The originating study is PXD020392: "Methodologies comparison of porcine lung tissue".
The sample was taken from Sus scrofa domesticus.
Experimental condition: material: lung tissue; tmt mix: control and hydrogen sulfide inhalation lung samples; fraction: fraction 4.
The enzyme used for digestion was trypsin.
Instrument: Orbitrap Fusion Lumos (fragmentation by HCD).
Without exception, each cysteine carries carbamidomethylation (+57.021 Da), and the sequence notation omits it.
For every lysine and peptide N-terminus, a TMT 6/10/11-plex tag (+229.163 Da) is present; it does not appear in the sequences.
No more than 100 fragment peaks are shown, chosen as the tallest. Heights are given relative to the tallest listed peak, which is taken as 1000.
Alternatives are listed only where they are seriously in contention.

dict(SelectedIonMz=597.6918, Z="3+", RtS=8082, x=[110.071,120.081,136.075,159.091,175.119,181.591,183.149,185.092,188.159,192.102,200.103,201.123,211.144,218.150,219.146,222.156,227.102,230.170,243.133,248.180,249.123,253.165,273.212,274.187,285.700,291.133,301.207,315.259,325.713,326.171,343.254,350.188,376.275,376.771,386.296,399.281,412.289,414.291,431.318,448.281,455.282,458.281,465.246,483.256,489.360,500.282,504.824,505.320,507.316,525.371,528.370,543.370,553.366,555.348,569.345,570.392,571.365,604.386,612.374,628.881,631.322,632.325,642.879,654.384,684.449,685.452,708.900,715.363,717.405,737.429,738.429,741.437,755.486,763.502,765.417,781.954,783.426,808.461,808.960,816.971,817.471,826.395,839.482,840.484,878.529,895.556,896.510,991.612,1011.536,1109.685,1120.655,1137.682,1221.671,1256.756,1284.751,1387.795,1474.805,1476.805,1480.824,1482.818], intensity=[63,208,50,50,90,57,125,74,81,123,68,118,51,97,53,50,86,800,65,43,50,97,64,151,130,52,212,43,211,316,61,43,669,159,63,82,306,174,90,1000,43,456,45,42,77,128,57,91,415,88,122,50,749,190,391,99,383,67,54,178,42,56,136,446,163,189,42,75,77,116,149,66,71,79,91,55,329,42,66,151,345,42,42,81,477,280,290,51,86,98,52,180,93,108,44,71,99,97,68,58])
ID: ALRPLDIEFMK (99%)
Mods: only the fixed ones
Chemical formula: C77[13C]8H141N17[15N]2O20S
Precursor error: +0.3 ppm
Matched intensity: 58%
Backbone bonds with an ion: 9 of 10
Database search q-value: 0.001
Precursor neutral mass: 1790.054 Da
Residues the ladder does not order: P4-L5
Assigned peaks: 376.275: y(1); 507.316: y(2); 654.384: y(3); 783.426: y(4); 896.510: y(5); 1011.536: y(6); 1221.671: y(8); 301.207: b(1); 414.291: b(2); 570.392: b(3); 285.700: b(3)²⁺; 895.556: b(6); 448.281: b(6)²⁺; 504.824: b(7)²⁺; 1137.682: b(8); 569.345: b(8)²⁺; 1284.751: b(9); 642.879: b(9)²⁺; 765.417: y(4)-H2O; 553.366: b(3)-NH3; 325.713: b(4)-NH3²⁺; 763.502: b(5)-NH3; 878.529: b(6)-NH3; 991.612: b(7)-NH3; 1120.655: b(8)-NH3; 273.212: a(1); 386.296: a(2); 1109.685: a(8); 1256.756: a(9); 183.149: PL-CO internal; 211.144: PL internal; 243.133: IE internal; 326.171: PLD internal; 715.363: PLDIEF internal; 120.081: immonium F; 230.170: tag ion